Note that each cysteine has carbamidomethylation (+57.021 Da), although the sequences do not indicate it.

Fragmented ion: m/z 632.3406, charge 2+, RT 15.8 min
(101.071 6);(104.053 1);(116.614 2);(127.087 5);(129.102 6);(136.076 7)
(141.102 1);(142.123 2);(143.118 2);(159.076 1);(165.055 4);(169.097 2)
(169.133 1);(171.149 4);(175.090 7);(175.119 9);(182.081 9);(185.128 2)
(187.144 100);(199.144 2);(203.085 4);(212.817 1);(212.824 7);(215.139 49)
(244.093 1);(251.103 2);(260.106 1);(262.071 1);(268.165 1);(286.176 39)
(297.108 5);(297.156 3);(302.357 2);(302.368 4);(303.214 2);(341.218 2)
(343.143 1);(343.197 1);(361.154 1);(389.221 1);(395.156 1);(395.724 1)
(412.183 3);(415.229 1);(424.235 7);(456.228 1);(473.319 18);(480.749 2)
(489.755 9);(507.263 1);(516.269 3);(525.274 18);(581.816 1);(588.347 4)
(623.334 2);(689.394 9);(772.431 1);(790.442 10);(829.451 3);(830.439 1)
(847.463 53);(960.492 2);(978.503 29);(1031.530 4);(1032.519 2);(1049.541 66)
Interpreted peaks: 175.119 y1 +R, 303.214 y2 +K, 473.319 y4 +GL, 588.347 y5 +D, 689.394 y6 +T, 790.442 y7 +T, 395.724 y7^2, 847.463 y8 +G, 424.235 y8^2, 978.503 y9 +M, 489.755 y9^2, 1049.541 y10 +A, 525.274 y10^2, 581.816 y11^2 +I, 215.139 b2 +TI, 286.176 b3 +A, 772.431 y7-H2O, 829.451 y8-H2O, 830.439 y8-NH3, 415.229 y8-H2O^2, 960.492 y9-H2O, 480.749 y9-H2O^2, 1031.530 y10-H2O, 1032.519 y10-NH3, 516.269 y10-H2O^2, 268.165 b3-H2O, 456.228 b5-H2O, 187.144 a2, 623.334 prec-H2O^2, 159.076 internal GT, 175.090 internal AM-CO, 185.128 internal IA, 203.085 internal AM, 260.106 internal AMG, 361.154 internal AMGT, 104.053 imm(M)
Match: TIAMGTTDGLKR (confident)
Modifications: none
Calculated monoisotopic mass: 1262.6653 Da
Precursor error: +1.1 ppm
Explained intensity: 84%
Backbone bonds with an ion: 10 of 11
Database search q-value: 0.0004
From protein: ATP synthase subunit beta (atpD, Q5ZRA1)
Position in protein: 52-63
Organism: Legionella pneumophila
Neutral mass: 1262.667 Da
Order not shown by the fragments: G9-L10

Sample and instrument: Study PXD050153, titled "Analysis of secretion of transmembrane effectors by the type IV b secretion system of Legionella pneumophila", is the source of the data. The sample is from Legionella pneumophila. Protein cleavage by trypsin. Acquisition details: instrument Q Exactive, fragmentation HCD.